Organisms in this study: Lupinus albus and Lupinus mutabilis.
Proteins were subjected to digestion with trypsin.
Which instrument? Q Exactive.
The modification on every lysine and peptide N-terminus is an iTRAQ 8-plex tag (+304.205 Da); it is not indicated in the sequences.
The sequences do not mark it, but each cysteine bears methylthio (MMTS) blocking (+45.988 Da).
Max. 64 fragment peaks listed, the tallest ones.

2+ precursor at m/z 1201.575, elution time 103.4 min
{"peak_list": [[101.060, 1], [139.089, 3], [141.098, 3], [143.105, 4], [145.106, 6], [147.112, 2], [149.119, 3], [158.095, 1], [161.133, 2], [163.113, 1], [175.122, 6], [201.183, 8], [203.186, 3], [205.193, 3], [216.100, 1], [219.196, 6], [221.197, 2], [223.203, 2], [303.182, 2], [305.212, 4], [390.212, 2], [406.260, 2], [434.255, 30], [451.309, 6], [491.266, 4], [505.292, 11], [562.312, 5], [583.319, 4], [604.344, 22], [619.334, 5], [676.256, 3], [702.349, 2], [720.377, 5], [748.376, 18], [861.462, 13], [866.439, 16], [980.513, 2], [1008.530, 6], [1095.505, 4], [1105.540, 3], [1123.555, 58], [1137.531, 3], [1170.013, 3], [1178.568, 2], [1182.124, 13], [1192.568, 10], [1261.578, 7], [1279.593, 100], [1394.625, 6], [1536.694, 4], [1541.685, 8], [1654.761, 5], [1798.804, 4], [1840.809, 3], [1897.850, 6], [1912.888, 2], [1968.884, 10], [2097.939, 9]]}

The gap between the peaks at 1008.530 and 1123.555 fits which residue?
The gap comes to 115.025. The residue that fits is aspartate (D), residue mass 115.027.

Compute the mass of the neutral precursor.
By the relation M = (m/z − 1.00728) × 2, M is 2401.135 Da.

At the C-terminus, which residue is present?
Arginine, i.e. R.

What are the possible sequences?
EAGGEIFDPSGGDFDITSQR (prob. 99%)

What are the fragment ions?
| m/z | ion |
|---|---|
| 158.095 | y_1-NH3 |
| 175.122 | y_1 |
| 216.100 | int(SQ) |
| 303.182 | y_2 |
| 305.212 | whole tag |
| 390.212 | y_3 |
| 406.260 | a_1 |
| 434.255 | b_1 |
| 505.292 | b_2 |
| 562.312 | b_3 |
| 604.344 | y_5 |
| 619.334 | b_4 |
| 702.349 | y_6-NH3 |
| 720.377 | a_5 |
| 748.376 | b_5 |
| 861.462 | b_6 |
| 866.439 | y_7 |
| 1008.530 | b_7 |
| 1095.505 | y_10 |
| 1105.540 | b_8-H2O |
| 1123.555 | b_8 |
| 1192.568 | precursor-H2O^2+ |
| 1261.578 | y_12-H2O |
| 1279.593 | y_12 |
| 1394.625 | y_13 |
| 1536.694 | b_13 |
| 1541.685 | y_14 |
| 1654.761 | y_15 |
| 1798.804 | b_15 |
| 1840.809 | y_17 |
| 1897.850 | y_18 |
| 1968.884 | y_19 |